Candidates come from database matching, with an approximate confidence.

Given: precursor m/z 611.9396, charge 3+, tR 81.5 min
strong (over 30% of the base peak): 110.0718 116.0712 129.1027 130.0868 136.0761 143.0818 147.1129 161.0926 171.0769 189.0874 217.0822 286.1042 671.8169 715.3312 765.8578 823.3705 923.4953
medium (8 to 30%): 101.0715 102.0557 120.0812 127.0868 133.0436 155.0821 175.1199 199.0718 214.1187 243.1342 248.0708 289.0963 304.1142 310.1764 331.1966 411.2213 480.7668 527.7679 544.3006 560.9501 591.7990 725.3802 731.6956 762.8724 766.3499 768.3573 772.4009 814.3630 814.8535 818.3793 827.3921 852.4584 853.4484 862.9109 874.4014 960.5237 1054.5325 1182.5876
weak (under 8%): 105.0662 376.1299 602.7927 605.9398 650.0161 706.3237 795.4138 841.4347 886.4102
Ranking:
  STDTSC[Carbamidomethyl]QMAGLRDTYK, 0.99
PTMs: carbamidomethylation on C6
Taxon: Homo sapiens
Neutral mass: 1832.797 Da
Residues the ladder does not order: S1-T2, G10-D13
Ions assigned: 101.0715 = imm(Q), 129.1027 = y1-H2O, 130.0868 = y1-NH3, 133.0436 = imm(C(cam)), 136.0761 = imm(Y), 147.1129 = y1, 161.0926 = a2, 171.0769 = b2-H2O, 189.0874 = b2, 199.0718 = internal-TD-H2O, 217.0822 = internal-TD, 248.0708 = internal-SC[Carbamidomethyl], 286.1042 = b3-H2O, 289.0963 = internal-C[Carbamidomethyl]Q, 304.1142 = b3, 310.1764 = y2, 376.1299 = internal-SC[Carbamidomethyl]Q, 411.2213 = y3, 527.7679 = y9 2+, 591.7990 = y10 2+, 605.9398 = precursor-H2O 3+, 671.8169 = y11 2+, 706.3237 = y12-H2O 2+, 715.3312 = y12 2+, 765.8578 = y13 2+, 814.3630 = y14-H2O 2+, 814.8535 = y14-NH3 2+, 823.3705 = y14 2+, 852.4584 = y7, 923.4953 = y8, 1054.5325 = y9, 1182.5876 = y10

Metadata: Derived from Homo sapiens. Recorded for this sample: material: cells; extract: HLA class I bound peptides (immunoprecipitation); fraction: SCX fraction 2. Acquired with HCD fragmentation.